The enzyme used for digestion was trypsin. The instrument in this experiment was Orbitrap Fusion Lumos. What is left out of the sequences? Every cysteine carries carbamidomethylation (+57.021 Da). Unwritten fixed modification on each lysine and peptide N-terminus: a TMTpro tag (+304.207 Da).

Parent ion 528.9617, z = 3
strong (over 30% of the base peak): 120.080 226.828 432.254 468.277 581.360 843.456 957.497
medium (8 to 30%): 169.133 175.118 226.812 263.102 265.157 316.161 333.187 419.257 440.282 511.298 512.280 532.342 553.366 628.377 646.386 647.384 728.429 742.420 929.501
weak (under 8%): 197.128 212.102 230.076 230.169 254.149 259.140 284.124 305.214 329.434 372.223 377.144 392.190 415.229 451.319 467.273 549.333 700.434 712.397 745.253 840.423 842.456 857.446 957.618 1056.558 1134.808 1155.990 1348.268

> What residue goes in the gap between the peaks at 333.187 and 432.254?
It works out to 99.067, which fits valine (V) (residue mass 99.068).

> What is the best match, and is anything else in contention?
YLFDNVPVGTR
ID confidence: 0.99

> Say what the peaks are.
  581.360 b2
  843.456 b4
  468.277 b1
  957.497 b5
  120.080 immonium F
  432.254 y4
  728.429 b3
  333.187 y3
  265.157 y5++
  169.133 int. VP-CO
  512.280 y5-NH3
  440.282 a1
  175.118 y1
  929.501 a5
  316.161 y3-NH3
  263.102 int. FD
  511.298 y5-H2O
  742.420 y7
  628.377 y6
  553.366 a2
  305.214 tag ion
  700.434 a3
  197.128 int. VP
  857.446 y8
  230.076 int. DN
  377.144 int. FDN
  254.149 int. PVG
  259.140 y2-NH3
  1056.558 b6
  840.423 y8-NH3
  415.229 y4-NH3